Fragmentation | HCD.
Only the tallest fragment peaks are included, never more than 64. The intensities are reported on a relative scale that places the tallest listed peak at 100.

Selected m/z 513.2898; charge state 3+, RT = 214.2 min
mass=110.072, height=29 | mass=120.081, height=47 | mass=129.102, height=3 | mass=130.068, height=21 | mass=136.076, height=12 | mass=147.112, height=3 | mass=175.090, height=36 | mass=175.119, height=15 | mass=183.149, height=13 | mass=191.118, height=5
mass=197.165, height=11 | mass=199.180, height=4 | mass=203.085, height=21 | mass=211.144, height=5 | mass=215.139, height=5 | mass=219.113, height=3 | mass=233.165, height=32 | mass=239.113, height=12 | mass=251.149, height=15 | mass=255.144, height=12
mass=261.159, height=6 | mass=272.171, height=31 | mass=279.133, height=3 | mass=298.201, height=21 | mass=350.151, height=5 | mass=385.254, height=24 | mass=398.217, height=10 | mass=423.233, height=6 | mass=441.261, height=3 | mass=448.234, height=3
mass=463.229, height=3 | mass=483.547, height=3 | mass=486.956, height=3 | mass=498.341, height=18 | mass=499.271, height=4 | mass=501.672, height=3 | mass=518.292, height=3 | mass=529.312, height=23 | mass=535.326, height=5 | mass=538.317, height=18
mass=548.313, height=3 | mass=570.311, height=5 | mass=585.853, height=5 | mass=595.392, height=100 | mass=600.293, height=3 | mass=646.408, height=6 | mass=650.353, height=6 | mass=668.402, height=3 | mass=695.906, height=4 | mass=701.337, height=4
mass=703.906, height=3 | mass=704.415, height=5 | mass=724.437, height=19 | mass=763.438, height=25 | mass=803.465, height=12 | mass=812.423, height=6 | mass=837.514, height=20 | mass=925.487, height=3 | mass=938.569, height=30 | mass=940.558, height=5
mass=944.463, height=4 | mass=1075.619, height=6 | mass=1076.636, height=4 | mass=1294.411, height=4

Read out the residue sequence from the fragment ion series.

The precursor, m/z 513.2898 with charge state 3+, has neutral mass 1536.848 Da.

Start at 19.018 (water plus a proton) and follow the y series from the C-terminus:
y1 175.119: +156.101 = R
y2 272.171: +97.052 = P
y3 385.254: +113.083 = L/I
y4 498.341: +113.087 = L/I
y5 595.392: +97.051 = P
y6 724.437: +129.045 = E
y7 837.514: +113.077 = L/I
y8 938.569: +101.055 = T
y9 1075.619: +137.050 = H
Delta mass, final y ion to intact peptide (MH+): 462.24 = a gap that this step does not resolve

The b series is read from the N-terminus and starts from a proton (1.007):
b2 203.085: +202.078 = possibly A + M, or D + S, or T + T (order not shown)
b3 350.151: +147.066 = F
b4 463.229: +113.078 = L/I
b5 600.293: +137.064 = H
b6 701.337: +101.044 = T

Reading, N- to C-terminus: <gap 202.078>FLHTLEPLLPR (unresolved stretches are given as masses). Read L as L or I.

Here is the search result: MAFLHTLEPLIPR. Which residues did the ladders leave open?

202.078: MA, 202.078 by calculation
The whole peptide comes to 1536.849 Da, against 1536.848 measured.

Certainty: confident, 99%
Interpreted peaks: {"y1": 175.119, "y2": 272.171, "y3": 385.254, "y4": 498.341, "y5": 595.392, "y5++": 298.201, "y6": 724.437, "y7": 837.514, "y8": 938.569, "y9": 1075.619, "y9++": 538.317, "y11++": 668.402, "y12++": 703.906, "b2": 203.085, "b3": 350.151, "b4": 463.229, "b5": 600.293, "b6": 701.337, "y2-NH3": 255.144, "y9-H2O++": 529.312, "y10-H2O++": 585.853, "a2": 175.090, "internal-PL-CO": 183.149, "internal-AF-CO": 191.118, "internal-PL": 211.144, "internal-TL": 215.139, "internal-AF": 219.113, "internal-FL-CO": 233.165, "internal-HT": 239.113, "internal-LH": 251.149, "internal-FL": 261.159, "internal-FLH": 398.217, "immonium H": 110.072, "immonium F": 120.081, "y12++ isotope": 704.415}